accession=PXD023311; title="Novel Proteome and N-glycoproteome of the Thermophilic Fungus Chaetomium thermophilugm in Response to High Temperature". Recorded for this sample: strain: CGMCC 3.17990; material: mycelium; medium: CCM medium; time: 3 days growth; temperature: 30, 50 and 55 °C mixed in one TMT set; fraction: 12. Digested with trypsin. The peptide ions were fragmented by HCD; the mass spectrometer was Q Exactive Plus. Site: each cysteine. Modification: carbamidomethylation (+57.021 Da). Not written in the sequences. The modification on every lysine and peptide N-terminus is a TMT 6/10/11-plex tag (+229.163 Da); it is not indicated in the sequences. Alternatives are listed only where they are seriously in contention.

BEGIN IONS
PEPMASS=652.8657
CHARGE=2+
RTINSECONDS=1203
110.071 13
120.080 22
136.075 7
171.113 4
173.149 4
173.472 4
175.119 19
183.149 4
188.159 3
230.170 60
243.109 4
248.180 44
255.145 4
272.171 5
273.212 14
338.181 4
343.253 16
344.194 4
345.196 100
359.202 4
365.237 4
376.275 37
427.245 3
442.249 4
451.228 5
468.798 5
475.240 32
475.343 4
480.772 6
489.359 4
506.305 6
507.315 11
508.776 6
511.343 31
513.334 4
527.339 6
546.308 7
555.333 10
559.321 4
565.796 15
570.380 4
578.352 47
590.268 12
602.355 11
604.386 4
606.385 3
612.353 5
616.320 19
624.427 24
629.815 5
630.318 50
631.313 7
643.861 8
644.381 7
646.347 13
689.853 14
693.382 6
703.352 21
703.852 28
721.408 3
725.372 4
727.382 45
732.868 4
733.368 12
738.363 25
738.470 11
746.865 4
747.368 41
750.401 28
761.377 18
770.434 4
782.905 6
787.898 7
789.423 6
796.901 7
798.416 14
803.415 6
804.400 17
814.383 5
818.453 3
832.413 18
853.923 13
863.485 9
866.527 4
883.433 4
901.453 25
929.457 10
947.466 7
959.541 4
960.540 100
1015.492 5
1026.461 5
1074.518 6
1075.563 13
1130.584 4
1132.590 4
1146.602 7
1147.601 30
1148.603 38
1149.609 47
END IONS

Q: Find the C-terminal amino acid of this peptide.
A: Lysine, symbol K.

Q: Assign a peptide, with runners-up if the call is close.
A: DPLGDAMK
Confidence: confident

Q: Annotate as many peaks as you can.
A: b1 at 345.196; y7 at 960.540; cleaved tag at 230.170; y3 at 578.352; b5 at 727.382; y1 at 376.275; y5 at 750.401; b6 at 798.416; y5-NH3 at 733.368; y2 at 507.315; b3 at 555.333; b7 at 929.457; y6 at 863.485; parent-H2O 2+ at 643.861; y4 at 693.382; a3 at 527.339; y7 2+ at 480.772; b4 at 612.353; b2 at 442.249

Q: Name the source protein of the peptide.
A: N-terminal acetyltransferase-like protein (CTHT_0031530, G0S4M4, Chaetomium thermophilum), residues 652 to 659.